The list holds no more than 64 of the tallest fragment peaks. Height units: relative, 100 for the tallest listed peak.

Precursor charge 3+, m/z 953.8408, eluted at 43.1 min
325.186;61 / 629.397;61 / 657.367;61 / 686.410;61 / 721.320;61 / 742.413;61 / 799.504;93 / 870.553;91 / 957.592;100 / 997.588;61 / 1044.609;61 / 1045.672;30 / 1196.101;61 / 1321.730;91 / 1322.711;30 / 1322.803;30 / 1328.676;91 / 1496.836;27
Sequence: ALATSLQQLAEDSPLNYSSALGIDLIR
Assignment confidence: 90%
Elemental formula: C125H207N33O43; Calculated mass: 2858.5026 Da; Mass error: -0.7 ppm; Backbone bonds with an ion: 7 of 26; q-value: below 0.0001; Observed mass: 2858.501 Da; Stretches of unproven order: A1-S13, P14-L15, N16-Y17, I23-R27
Labelled peaks:
y5 629.397
y6 686.410
y7 799.504
y8 870.553
y10 1044.609
y12 1321.730
b13 1328.676
internal PLN 325.186

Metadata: Protein cleavage by trypsin. Spectrometer: TripleTOF 6600+.